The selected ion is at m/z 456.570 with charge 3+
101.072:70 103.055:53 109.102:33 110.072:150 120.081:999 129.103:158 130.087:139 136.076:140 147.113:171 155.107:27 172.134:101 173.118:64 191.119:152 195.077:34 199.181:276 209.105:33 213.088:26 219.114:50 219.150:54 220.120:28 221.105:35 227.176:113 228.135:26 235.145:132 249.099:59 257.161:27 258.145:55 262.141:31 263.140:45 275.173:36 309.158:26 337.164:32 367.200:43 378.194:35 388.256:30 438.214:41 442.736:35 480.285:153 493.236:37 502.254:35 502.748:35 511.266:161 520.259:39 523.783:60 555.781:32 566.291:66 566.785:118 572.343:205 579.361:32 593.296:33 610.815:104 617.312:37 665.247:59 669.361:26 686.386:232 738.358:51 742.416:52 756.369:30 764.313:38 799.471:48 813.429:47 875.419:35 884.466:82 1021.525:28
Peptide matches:
1. FAQHAFRTFDK (confidence 0.99)
Mods: none; Molecular formula: C64H90N18O16; Share of listed intensity explained: 50%; Bond coverage: 7 of 10; Observed mass: 1366.688 Da
Labelled peaks: y1 (147.113); y2 (262.141); y6 (813.429); y7 (884.466); y7++ (442.736); y8 (1021.525); y8++ (511.266); y10++ (610.815); b2 (219.114); y1-H2O (129.103); y1-NH3 (130.087); y4-NH3 (493.236); y8-NH3++ (502.748); y9-H2O++ (566.291); y9-NH3++ (566.785); a2 (191.119); internal HA (209.105); internal AQH (337.164); imm. Q (101.072); imm. H (110.072); imm. F (120.081)

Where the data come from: Source species: Homo sapiens. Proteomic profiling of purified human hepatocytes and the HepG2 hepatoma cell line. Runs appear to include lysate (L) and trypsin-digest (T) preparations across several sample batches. Sample conditions: method: Q Exactive, LC-MS/MS. Peptides were generated by digestion with trypsin. For these spectra the fragmentation method was HCD.